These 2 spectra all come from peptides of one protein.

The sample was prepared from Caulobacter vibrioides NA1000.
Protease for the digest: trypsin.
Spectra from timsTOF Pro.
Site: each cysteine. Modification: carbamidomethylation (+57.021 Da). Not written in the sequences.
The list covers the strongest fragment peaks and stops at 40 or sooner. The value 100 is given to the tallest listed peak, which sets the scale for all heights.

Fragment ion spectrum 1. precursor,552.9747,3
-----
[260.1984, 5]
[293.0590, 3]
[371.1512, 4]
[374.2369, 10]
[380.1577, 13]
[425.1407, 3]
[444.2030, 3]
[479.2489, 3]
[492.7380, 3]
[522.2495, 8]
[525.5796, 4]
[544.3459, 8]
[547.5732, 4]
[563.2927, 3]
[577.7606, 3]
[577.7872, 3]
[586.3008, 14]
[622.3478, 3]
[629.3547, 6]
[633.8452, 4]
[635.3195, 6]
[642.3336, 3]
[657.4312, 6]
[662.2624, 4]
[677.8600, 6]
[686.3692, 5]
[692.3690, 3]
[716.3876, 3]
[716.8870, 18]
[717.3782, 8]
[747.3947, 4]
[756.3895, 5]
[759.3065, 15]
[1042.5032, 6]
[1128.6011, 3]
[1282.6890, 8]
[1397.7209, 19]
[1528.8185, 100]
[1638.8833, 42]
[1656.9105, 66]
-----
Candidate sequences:
#1 KPGMSRDDLLGINLK | 0.99
Labelled peaks:
y2: 260.1984
y3: 374.2369
b8++: 444.2030
y5: 544.3459
y11++: 622.3478
b12++: 642.3336
y6: 657.4312
y13++: 716.3876
b14-NH3++: 747.3947
y14-NH3++: 756.3895
b13: 1397.7209
y14: 1528.8185
prec: 1656.9105

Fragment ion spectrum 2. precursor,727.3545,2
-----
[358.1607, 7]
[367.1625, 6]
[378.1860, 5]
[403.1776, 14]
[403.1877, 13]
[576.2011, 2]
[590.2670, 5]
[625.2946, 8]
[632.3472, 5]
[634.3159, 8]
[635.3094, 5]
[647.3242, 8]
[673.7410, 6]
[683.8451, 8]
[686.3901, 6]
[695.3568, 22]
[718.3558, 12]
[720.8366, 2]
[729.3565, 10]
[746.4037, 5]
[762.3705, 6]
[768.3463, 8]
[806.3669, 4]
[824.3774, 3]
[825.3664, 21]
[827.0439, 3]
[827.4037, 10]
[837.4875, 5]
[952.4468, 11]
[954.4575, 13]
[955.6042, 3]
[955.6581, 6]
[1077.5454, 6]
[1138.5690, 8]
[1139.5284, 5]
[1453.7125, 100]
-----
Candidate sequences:
#1 SVESVKGLM(ox)EACK | 0.99
Labelled peaks:
y3: 378.1860
b4: 403.1776
y5-CH4SO: 590.2670
y11-H2O++: 625.2946
y11++: 634.3159
y12++: 683.8451
prec-H2O++: 718.3558
y7-H2O: 806.3669
y7: 824.3774
y8: 952.4468
y10: 1138.5690
prec: 1453.7125

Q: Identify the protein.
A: Malate dehydrogenase (mdh, B8GVT2).

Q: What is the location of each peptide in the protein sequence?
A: KPGMSRDDLLGINLK (84-98), SVESVKGLMEACK (301-313).

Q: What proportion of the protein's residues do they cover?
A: Of the 320 residues in the protein, the peptides cover 28, or 9%.